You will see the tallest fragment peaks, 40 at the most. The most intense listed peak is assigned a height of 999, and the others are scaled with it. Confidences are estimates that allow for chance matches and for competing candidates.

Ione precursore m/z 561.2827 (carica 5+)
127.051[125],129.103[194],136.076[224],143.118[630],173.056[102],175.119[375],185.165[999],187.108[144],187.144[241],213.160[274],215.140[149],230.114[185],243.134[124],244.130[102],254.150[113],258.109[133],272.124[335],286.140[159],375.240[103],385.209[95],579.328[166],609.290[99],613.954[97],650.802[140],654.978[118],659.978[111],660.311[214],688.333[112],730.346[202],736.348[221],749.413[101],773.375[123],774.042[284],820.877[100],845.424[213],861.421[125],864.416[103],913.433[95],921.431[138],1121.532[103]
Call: VLGDVIEVHGKHEERQDEH(ox)GFISR 15%; alternatively VLGDVIEVHGKH(ox)EERQDEHGFISR 10%; alternatively VLGDVIEVH(ox)GKHEERQDEHGFISR 10%; alternatively none of these 65%
Too few site-determining ions to place the modification firmly.
Annotated peaks for the leading candidate:
175.119 y1
185.165 a2
213.160 b2
272.124 GDV internal
286.140 LGD internal
375.240 y3
385.209 b4
579.328 y5
659.978 y16³⁺
660.311 y16³⁺ isotope
861.421 y7

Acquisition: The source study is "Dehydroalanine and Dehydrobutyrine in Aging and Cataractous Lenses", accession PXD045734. The sample was sourced from Homo sapiens. The study quantifies dehydroalanine and dehydrobutyrine modifications on human lens proteins as a function of donor age and age-related nuclear cataract. Lenses from donors of different age groups, with or without cataract, were dissected into regions and fractionated by solubility before label-free proteomics. Experimental condition: material: lens fiber cells; extract: urea-insoluble fraction; lens region: inner nucleus. The protease here was trypsin. Instrument: Q Exactive, HCD.